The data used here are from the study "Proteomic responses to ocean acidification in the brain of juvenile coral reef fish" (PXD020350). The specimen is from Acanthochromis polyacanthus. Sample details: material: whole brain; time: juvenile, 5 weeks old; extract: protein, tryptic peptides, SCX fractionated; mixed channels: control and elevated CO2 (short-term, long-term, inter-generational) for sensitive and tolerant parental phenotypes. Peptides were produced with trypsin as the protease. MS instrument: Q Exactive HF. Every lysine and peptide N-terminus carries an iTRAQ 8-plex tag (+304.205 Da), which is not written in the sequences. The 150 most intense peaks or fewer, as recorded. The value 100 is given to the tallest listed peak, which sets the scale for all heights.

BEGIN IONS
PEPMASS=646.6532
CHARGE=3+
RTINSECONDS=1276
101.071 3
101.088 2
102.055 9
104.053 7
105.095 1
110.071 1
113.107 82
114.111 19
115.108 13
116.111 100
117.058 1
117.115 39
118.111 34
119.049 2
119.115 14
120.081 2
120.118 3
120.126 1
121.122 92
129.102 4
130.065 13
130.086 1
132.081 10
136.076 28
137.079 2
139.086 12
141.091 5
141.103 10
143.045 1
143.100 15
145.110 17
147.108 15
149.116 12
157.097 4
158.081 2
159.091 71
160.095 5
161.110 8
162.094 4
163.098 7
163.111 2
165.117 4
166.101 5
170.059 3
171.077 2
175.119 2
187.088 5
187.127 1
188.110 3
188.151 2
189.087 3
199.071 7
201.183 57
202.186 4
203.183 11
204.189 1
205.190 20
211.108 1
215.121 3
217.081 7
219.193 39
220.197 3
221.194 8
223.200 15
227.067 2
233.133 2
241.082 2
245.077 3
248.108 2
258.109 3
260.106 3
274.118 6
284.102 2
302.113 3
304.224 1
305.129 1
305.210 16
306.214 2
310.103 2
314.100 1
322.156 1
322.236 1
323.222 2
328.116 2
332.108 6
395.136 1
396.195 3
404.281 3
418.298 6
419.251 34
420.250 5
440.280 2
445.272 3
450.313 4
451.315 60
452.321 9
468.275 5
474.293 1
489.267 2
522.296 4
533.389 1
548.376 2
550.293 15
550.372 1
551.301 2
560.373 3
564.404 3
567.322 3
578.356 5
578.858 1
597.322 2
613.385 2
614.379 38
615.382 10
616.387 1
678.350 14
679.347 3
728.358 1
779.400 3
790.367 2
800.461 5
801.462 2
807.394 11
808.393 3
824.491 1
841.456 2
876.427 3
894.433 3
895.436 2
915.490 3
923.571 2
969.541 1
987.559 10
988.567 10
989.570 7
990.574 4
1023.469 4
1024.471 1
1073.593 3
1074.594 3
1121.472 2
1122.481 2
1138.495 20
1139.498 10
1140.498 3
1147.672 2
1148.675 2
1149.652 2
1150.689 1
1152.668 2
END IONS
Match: NMQESEDWYK
Probability correct: 99%
Mods: only the fixed ones
Molecular formula: C71[13C]14H128N20[15N]2O27S
Calculated mass: 1936.9450 Da
Explained intensity: 62%
Cleavages seen: 9 of 9
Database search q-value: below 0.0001
Protein match: Peripherin (A0A3Q1EPX6)
Location: 308-317
Neutral mass: 1936.938 Da
Peak identities:
m/z 101.071: immonium Q
m/z 102.055: immonium E
m/z 104.053: immonium M
m/z 113.107: tag reporter
m/z 114.111: tag reporter
m/z 115.108: tag reporter
m/z 116.111: tag reporter
m/z 117.115: tag reporter
m/z 118.111: tag reporter
m/z 119.115: tag reporter
m/z 120.118: tag reporter
m/z 121.122: tag reporter
m/z 136.076: immonium Y
m/z 137.079: immonium Y iso1
m/z 159.091: immonium W
m/z 160.095: immonium W iso1
m/z 305.210: intact tag
m/z 306.214: intact tag iso1
m/z 314.100: SED-H2O internal
m/z 332.108: SED internal
m/z 419.251: b1
m/z 420.250: b1 iso1
m/z 451.315: y1
m/z 452.321: y1 iso1
m/z 522.296: a2
m/z 550.293: b2
m/z 551.301: b2 iso1
m/z 614.379: y2
m/z 615.382: y2 iso1
m/z 616.387: y2 iso2
m/z 678.350: b3
m/z 679.347: b3 iso1
m/z 779.400: a4
m/z 790.367: b4-NH3
m/z 800.461: y3
m/z 801.462: y3 iso1
m/z 807.394: b4
m/z 808.393: b4 iso1
m/z 876.427: b5-H2O
m/z 894.433: b5
m/z 895.436: b5 iso1
m/z 915.490: y4
m/z 1023.469: b6
m/z 1024.471: b6 iso1
m/z 1121.472: b7-NH3
m/z 1122.481: b7-NH3 iso1
m/z 1138.495: b7
m/z 1139.498: b7 iso1
m/z 1140.498: b7 iso2